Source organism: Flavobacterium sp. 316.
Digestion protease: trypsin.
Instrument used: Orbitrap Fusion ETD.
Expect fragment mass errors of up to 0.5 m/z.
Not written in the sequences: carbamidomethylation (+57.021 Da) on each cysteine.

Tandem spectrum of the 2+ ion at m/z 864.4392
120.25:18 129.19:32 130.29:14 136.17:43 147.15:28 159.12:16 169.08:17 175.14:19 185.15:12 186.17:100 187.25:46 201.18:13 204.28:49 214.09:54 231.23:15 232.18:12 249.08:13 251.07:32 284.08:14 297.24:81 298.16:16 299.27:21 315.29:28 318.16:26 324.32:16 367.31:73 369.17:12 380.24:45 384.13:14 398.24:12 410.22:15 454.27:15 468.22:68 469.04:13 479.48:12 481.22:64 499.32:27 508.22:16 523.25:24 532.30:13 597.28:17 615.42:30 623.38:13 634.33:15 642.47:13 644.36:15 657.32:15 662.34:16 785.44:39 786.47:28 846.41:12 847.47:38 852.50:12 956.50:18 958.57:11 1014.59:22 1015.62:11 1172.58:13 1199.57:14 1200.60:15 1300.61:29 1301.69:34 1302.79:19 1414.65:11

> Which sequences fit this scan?
1. NVTITNANDYVYGRK 98%

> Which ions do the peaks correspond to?
129.19: y1-H2O+
136.17: immonium Y
147.15: y1+
186.17: a2+
214.09: b2+
297.24: b3-H2O+
315.29: b3+
410.22: b4-H2O+
508.22: y8++
523.25: y4+
785.44: y6+
1014.59: y8+
1015.62: y8+ M+1
1199.57: y10+
1300.61: y11+

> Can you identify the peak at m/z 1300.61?
Ion: y11+. m/z: 1300.61. Corresponds to the last 11 residues (TNANDYVYGRK), charge 1+.

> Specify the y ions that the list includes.
y1, y4, y6, y8, y10 and y11.